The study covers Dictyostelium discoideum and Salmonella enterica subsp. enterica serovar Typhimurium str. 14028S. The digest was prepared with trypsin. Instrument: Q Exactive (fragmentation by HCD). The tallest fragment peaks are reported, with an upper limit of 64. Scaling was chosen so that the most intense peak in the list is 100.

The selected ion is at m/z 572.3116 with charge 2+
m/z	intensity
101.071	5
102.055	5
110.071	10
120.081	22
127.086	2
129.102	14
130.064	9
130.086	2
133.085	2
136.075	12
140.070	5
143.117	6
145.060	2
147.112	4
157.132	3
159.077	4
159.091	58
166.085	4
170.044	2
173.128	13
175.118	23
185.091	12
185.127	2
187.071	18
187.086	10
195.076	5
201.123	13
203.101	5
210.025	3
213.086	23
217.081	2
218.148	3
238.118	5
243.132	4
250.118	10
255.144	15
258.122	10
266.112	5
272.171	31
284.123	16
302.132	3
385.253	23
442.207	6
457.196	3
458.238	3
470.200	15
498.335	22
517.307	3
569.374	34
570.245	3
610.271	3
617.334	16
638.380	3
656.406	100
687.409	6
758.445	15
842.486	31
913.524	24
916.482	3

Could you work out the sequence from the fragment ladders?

With m/z 572.3116 and charge 2+, the precursor has a neutral mass of 1142.609 Da.

y series, C-terminal residue first, counted from water plus a proton (19.018):
y1 175.118: +156.100 = R
y2 272.171: +97.053 = P
y3 385.253: +113.082 = L/I
y4 498.335: +113.082 = L/I
y5 569.374: +71.039 = A
y6 656.406: +87.032 = S
y7 842.486: +186.080 = W
y8 913.524: +71.038 = A
Spacing between the final y ion and MH+: 230.09 = a mass that would fit E + T, or M + V

The steps fix <230.09>AWSALLPR, where a mass stands for residues that they leave open. Read L as L or I.

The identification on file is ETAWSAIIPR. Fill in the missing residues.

Gap 230.09 -> ET (230.090)
Its calculated mass is 1142.608 Da, and the precursor gives 1142.609.

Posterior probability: 99%
Marked peaks: y(1) +R at 175.118, y(2) +P at 272.171, y(3) +I at 385.253, y(4) +I at 498.335, y(5) +A at 569.374, y(6) +S at 656.406, y(7) +W at 842.486, y(8) +A at 913.524, b(3) +ETA at 302.132, y(2)-NH3 at 255.144, b(2)-H2O at 213.086, b(3)-H2O at 284.123, b(4)-H2O at 470.200, a(1) at 102.055, a(2) at 203.101, int AI-CO at 157.132, int SA at 159.077, int AI at 185.127, int AW at 258.122, int WSAI at 458.238, imm. W at 159.091